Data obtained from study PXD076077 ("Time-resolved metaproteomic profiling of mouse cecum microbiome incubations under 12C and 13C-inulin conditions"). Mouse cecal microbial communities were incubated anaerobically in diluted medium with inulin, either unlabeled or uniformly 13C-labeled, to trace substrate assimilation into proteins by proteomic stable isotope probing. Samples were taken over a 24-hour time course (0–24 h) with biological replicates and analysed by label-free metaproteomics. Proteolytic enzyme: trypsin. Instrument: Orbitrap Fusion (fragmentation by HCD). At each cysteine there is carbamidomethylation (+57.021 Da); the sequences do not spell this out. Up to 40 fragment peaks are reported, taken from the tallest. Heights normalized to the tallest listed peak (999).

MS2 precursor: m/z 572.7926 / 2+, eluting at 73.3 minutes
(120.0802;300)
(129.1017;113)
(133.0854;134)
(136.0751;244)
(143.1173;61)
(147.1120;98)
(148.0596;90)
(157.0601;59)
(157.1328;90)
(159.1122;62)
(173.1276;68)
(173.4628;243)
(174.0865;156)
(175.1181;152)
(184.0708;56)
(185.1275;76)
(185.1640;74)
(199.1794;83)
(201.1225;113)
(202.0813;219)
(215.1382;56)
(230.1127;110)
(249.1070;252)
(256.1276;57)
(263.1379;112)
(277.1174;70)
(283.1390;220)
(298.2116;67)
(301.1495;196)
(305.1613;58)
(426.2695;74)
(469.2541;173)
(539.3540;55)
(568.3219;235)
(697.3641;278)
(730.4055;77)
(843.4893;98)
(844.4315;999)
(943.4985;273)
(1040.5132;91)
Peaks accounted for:
y1 +R: 175.1181
y3 +FF: 469.2541
y4 +V: 568.3219
y5 +E: 697.3641
y6 +F: 844.4315
y7 +V: 943.4985
b2 +NS: 202.0813
b3 +V: 301.1495
y2-17: 305.1613
b2-18: 184.0708
b3-18: 283.1390
a2: 174.0865
internal FE: 277.1174
F immonium: 120.0802
Call: NSVFEVFFR
Est. probability: 99%
Also possible: n/a
PTMs: none; Chemical formula: C55H77N13O14; Calculated monoisotopic mass: 1143.5713 Da; Error: -0.6 ppm; Intensity explained: 56%; Bonds covered: 6 of 8; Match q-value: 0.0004; Stretches of unproven order: N1-S2